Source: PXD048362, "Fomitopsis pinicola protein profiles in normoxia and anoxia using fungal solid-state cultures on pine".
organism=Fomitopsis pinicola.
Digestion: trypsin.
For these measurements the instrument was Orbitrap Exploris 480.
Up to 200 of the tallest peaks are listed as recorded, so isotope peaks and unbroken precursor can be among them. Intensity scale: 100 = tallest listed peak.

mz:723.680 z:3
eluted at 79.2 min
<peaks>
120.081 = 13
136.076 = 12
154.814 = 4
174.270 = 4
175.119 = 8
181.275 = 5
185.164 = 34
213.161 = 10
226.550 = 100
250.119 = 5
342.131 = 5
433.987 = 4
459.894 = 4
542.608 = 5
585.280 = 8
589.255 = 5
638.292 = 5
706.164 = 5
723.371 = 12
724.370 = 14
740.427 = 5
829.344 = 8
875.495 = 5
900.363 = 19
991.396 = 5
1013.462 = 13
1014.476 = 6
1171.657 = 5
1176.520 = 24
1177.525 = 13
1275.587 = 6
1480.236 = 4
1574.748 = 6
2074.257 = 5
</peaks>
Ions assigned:
m/z 175.119: y1
m/z 585.280: y5
m/z 829.344: y7
m/z 900.363: y8
m/z 1013.462: y9
m/z 1176.520: y10
m/z 1275.587: y11
m/z 638.292: y11++
m/z 213.161: b2
m/z 185.164: a2
m/z 120.081: imm(F)
m/z 136.076: imm(Y)
m/z 1177.525: y10 iso1
Interpretation: VLGEGGFSFVYLAEDEHSGR
How sure: 0.90
PTMs: none
Bonds covered: 8 of 19
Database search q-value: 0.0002